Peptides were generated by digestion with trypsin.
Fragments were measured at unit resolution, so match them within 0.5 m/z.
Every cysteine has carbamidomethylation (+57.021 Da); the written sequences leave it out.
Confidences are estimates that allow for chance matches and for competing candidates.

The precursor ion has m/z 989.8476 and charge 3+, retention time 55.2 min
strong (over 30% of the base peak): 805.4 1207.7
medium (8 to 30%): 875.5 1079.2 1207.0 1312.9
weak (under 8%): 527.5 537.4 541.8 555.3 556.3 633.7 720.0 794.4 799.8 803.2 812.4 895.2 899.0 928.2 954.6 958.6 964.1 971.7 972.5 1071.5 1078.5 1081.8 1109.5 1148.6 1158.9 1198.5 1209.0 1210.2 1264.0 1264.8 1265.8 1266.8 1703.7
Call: VSSAPIPCPSPSPAPSAVPSPPKNVAAEQK
Est. probability: 0.60
Fragment ions:
537.4  b6-H2O
555.3  b6
633.7  y12++
805.4  y24+++
875.5  y26+++
899.0  y27+++
1078.5  y22++
1158.9  y23++
1207.0  y24++
1264.0  y25++
1265.8  y12
1266.8  y12 M+1